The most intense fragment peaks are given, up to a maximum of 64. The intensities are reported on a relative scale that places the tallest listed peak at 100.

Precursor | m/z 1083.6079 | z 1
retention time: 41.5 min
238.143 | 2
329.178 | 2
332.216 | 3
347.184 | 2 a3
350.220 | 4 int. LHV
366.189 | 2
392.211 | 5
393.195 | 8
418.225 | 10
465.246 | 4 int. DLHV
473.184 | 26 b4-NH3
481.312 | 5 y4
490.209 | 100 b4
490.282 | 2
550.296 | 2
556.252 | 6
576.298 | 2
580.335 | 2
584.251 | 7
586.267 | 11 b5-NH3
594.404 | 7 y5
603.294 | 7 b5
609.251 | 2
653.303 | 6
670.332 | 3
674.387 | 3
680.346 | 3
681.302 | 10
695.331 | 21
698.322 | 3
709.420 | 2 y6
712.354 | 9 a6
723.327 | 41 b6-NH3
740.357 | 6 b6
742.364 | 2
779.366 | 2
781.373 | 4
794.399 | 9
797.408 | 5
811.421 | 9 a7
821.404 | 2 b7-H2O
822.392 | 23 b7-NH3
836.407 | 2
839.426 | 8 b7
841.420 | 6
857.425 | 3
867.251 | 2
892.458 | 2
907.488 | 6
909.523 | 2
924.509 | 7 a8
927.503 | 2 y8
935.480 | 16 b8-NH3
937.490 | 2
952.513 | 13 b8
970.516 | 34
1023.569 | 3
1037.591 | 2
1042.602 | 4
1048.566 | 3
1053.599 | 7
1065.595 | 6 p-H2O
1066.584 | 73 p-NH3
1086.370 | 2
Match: RMSDLHVLL (confidence 0.99)
Mods: none
Formula: C47H82N14O13S
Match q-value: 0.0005
From protein: Factor VII-activating protease (HABP2, Q14520)

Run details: Sample species: Homo sapiens. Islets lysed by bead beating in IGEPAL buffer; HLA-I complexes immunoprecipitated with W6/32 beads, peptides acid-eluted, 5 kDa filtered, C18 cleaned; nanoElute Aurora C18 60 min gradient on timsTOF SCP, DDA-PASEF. The sample: material: pancreatic islets; clinical group: non-diabetic donor; treatment: none (untreated); extract: HLA class I-bound peptides (W6/32 immunoprecipitation). Digestion enzyme: none used. Instrument = timsTOF SCP.